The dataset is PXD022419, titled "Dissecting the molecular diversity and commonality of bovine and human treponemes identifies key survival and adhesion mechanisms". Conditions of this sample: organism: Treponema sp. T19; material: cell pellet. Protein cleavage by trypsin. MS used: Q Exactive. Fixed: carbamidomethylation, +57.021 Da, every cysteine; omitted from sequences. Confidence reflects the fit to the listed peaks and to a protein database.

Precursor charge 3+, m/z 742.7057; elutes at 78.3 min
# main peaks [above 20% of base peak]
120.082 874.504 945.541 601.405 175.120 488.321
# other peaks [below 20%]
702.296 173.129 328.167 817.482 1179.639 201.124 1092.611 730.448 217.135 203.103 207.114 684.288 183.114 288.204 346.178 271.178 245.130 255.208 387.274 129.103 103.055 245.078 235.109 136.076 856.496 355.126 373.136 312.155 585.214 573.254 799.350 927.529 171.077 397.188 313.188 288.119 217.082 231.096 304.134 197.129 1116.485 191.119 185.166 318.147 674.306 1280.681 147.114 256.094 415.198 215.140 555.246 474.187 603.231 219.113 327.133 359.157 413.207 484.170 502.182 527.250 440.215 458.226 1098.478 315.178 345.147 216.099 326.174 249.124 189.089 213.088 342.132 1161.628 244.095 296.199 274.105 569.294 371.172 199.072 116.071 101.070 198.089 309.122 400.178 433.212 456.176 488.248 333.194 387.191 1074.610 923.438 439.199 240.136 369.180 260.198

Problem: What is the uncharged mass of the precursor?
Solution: 2225.095 Da, i.e. (m/z − 1.00728) × 3.

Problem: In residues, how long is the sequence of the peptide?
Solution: Number of residues: 21.

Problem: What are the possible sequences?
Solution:
1. VTEGADEPFTSFAGSEITVIR (confidence 99%)

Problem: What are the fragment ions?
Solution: imm(F) (120.082) | internal TS-H2O (171.077) | a2 (173.129) | y1 (175.120) | b2-H2O (183.114) | internal TS (189.089) | internal FA-CO (191.119) | internal IT-H2O (197.129) | internal AGS-H2O (198.089) | internal SE-H2O (199.072) | b2 (201.124) | internal SF-CO (207.114) | internal IT (215.140) | internal AGS (216.099) | internal SE (217.082) | internal PF-CO (217.135) | internal FA (219.113) | internal SF (235.109) | internal GAD (244.095) | internal DE (245.078) | internal PF (245.130) | internal FT (249.124) | internal GSE-H2O (256.094) | y2-NH3 (271.178) | internal GSE (274.105) | internal TEG (288.119) | y2 (288.204) | b3-H2O (312.155) | internal PFT-H2O (328.167) | internal DEP (342.132) | internal PFT (346.178) | internal TEGA (359.157) | b4-H2O (369.180) | internal EGAD (373.136) | b4 (387.191) | y3 (387.274) | internal PFTS (433.212) | b5-H2O (440.215) | b5 (458.226) | y4 (488.321) | b6-H2O (555.246) | b6 (573.254) | y5 (601.405) | a7 (674.306) | b7-H2O (684.288) | b7 (702.296) | y6 (730.448) | b8 (799.350) | y7 (817.482) | y8-H2O (856.496) | y8 (874.504) | y9-H2O (927.529) | y9 (945.541) | y10 (1092.611) | b11-H2O (1116.485) | y11-H2O (1161.628) | y11 (1179.639) | y12 (1280.681)

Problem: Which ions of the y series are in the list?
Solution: y1, y2, y3, y4, y5, y6, y7, y8, y9, y10, y11 and y12.

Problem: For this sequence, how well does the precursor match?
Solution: Compared with the calculated m/z (742.7023), the error amounts to +4.5 ppm.

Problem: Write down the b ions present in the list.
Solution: b2, b4, b5, b6, b7 and b8.

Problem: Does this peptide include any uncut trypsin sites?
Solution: There are none.